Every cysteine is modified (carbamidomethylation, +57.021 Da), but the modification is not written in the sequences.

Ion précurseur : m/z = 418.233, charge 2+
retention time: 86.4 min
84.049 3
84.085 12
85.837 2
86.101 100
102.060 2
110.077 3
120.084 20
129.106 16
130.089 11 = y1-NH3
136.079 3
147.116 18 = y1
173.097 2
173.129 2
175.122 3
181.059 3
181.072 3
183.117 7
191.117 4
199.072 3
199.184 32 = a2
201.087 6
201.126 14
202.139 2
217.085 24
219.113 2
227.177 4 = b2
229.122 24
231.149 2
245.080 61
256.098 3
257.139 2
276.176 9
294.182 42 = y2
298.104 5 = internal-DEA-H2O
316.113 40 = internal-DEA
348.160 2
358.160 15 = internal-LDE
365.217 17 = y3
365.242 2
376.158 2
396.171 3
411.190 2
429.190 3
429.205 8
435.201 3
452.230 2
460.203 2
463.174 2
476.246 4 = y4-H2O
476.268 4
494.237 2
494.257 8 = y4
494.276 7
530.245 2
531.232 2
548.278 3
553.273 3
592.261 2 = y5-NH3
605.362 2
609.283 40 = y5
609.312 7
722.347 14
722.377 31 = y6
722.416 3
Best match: ILDEAFK (0.99)
PTMs: none
Elemental formula: C39H62N8O12
Share of listed intensity explained: 39%
Backbone bonds with an ion: 6 of 6
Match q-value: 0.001

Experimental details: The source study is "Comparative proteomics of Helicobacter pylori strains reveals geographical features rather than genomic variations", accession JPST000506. Sample conditions: organism: Helicobacter pylori. Proteolysis was carried out with trypsin.